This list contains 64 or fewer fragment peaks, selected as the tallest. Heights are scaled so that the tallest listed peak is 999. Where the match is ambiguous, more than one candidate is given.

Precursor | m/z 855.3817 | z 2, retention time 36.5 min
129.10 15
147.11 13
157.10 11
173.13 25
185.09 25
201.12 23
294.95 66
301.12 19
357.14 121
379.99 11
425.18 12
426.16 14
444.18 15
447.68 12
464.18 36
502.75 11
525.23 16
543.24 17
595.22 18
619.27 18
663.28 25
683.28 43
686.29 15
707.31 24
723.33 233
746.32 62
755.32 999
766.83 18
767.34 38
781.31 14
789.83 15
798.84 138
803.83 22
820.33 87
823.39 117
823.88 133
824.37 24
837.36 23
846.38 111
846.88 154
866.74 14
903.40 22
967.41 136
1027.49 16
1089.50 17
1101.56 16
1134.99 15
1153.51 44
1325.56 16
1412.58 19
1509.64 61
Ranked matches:
#1 LSPSGDSVFHEEM(+15.99)MK - uncertain, 50%
#2 LSPSGDSVFHEEMM(+15.99)K - uncertain, 50%
From protein: Tubby-related protein 3 (TULP3, O75386)
Location: 8-22
Observed mass: 1708.749 Da
Peak labels, taking the likeliest candidate:
755.32  y13^2
723.33  y13-CH4SO^2
846.88  parent-NH3^2
798.84  y14^2
967.41  y7
357.14  int(PSGD)
846.38  parent-H2O^2
820.33  y6
746.32  y13-H2O^2
1509.64  y13
1153.51  y9
683.28  y5
185.09  int(SP)
663.28  y11^2
173.13  a2
201.12  b2
903.40  y7-CH4SO
1412.58  y12
619.27  y5-CH4SO
1089.50  y9-CH4SO
1027.49  b10
1325.56  y11
525.23  y8-NH3^2
129.10  y1-H2O
789.83  y14-H2O^2
444.18  int(PSGDS)
147.11  y1
425.18  y3
157.10  int(SP-CO)

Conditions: The biological material was derived from Homo sapiens. Protein digestion was performed with trypsin. Peptide fragmentation: HCD.